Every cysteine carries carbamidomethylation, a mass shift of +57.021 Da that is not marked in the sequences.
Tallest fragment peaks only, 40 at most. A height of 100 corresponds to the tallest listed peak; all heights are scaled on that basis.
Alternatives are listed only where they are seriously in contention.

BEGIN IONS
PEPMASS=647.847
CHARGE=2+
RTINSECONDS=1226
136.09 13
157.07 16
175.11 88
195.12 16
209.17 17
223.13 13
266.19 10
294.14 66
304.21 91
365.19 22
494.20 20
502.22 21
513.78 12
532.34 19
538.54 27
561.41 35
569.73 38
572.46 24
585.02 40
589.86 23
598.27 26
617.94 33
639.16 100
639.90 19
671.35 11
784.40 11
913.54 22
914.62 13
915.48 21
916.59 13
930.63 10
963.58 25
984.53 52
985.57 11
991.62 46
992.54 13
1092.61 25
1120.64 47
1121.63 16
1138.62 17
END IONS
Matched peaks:
- y1 +R, 175.11
- y2 +E, 304.21
- y7, 930.63
- y9 +HA, 1138.62
- y9(2+), 569.73
- y10(2+) +G, 598.27
- b2 +VG, 157.07
- b3 +H, 294.14
- b4 +A, 365.19
- b5 +E, 494.20
- b9, 991.62
- b10 +E, 1120.64
- y5-NH3, 671.35
- y6-NH3, 784.40
- y7-NH3, 913.54
- y8-NH3, 984.53
- a3, 266.19
- a9, 963.58
- a10, 1092.61
- prec-H2O(2+), 639.16
- y7-NH3 13C, 914.62
- y8-NH3 13C, 985.57
- b9 13C, 992.54
- b10 13C, 1121.63
Leading candidate: VGHAEIVREER
Est. probability: 99%
Formula: C54H91N19O18
Theoretical neutral mass: 1293.6789 Da
Intensity explained: 70%
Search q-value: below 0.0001
Source protein: Exodeoxyribonuclease III protein XthA (xthA, I7F6R7)
Location: 234-244
Neutral mass: 1293.679 Da

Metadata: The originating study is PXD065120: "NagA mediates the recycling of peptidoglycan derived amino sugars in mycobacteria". The sample was taken from Mycolicibacterium smegmatis. Conditions of this sample: material: whole cells; medium: Middlebrook 7H9; time: mid-exponential phase (OD600 0.8); genotype: wild type. The digesting enzyme was trypsin. What were the spectra measured on? Orbitrap Fusion. MS2 resolution: low (0.5 m/z tolerance).